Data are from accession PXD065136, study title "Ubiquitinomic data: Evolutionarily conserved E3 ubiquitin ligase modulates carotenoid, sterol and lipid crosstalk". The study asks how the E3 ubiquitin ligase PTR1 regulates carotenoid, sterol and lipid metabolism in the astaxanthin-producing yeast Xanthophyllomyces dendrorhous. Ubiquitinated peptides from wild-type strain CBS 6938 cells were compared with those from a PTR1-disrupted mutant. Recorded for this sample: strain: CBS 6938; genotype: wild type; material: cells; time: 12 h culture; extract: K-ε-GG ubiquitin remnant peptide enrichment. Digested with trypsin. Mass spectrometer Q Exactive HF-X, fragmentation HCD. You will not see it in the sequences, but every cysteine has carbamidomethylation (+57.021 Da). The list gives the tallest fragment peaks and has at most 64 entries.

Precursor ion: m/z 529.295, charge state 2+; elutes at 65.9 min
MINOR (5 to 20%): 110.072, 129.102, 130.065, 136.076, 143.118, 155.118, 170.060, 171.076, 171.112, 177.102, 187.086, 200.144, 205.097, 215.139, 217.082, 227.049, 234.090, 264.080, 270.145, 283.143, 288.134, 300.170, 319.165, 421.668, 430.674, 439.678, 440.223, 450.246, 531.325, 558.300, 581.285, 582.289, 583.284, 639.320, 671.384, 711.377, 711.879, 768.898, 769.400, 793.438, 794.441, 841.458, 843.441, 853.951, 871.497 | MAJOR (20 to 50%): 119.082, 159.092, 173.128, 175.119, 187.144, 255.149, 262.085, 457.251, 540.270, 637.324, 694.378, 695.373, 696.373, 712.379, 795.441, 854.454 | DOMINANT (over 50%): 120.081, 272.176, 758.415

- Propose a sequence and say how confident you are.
  WISLTPQGR (confidence 0.99)

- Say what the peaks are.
  - W immonium, 159.09
- y1, 175.12
- a2, 272.18
- b2, 300.17
- y4-NH3, 440.22
- y4, 457.25
- y5, 558.30
- y6, 671.38
- y7, 758.42
- y8, 871.50

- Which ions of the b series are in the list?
  b2.

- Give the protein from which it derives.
  D-arabinitol 2-dehydrogenase (A0A0F7SJS2), residues 324 to 332.